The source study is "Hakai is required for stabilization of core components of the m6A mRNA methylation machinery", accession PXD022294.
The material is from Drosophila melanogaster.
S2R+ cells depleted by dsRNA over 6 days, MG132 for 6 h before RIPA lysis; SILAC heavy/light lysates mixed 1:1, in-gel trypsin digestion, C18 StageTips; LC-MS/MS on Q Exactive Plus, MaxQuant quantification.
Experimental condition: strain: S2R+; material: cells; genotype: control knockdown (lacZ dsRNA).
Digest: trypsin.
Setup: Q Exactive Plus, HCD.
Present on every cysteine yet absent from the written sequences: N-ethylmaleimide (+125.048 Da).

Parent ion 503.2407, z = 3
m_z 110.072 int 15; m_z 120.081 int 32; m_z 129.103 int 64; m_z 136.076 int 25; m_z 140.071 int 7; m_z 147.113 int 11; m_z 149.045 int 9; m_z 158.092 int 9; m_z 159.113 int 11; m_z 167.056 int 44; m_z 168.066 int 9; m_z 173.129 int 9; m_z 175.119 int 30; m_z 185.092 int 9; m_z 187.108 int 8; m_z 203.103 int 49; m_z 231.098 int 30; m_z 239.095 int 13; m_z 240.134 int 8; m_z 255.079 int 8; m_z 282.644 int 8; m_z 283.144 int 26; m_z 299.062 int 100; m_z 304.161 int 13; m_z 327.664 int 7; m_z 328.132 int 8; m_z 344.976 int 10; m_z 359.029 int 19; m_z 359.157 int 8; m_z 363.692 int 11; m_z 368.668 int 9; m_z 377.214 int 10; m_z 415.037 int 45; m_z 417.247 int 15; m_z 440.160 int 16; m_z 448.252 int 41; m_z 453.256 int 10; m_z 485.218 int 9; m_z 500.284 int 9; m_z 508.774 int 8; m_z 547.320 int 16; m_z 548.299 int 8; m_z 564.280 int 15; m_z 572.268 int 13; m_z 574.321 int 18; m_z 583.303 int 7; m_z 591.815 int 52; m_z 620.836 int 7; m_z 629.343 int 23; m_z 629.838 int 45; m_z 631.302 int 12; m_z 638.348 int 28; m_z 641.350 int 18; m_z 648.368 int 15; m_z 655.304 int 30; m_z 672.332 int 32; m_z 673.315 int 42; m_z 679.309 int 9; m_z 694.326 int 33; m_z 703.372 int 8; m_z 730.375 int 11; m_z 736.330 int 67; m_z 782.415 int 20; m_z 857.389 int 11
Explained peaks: 175.12 y1, 304.16 y2, 417.25 y3, 564.28 y4, 282.64 y4^2+, 679.31 y5, 736.33 y6, 368.67 y6^2+, 572.27 b5, 673.32 b6, 158.09 y1-NH3, 500.28 y4-CH4SO, 672.33 y6-CH4SO, 240.13 b2-NH3, 120.08 b2-H2O^2+, 185.09 b3-NH3^2+, 655.30 b6-H2O
Rank 1: KQEGETVGDM(ox)LER [99%]
PTMs: oxidation on M10
Formula: C60H102N18O25S
Explained intensity: 27%
Backbone bonds with an ion: 8 of 12
From protein: non-specific serine/threonine protein kinase (sti, M9PI41)
Residues: 841-853
Protein's organism: Drosophila melanogaster
Observed mass: 1506.700 Da
Order not fixed by the main ion series: K1-E5
Likely co-fragmented peptide: TEQLEEKTVATTR, charge 3, m/z 502.60; its peaks: 231.10 b2, 359.16 b3, 377.21 y3, 448.25 y4, 547.32 y5, 648.37 y6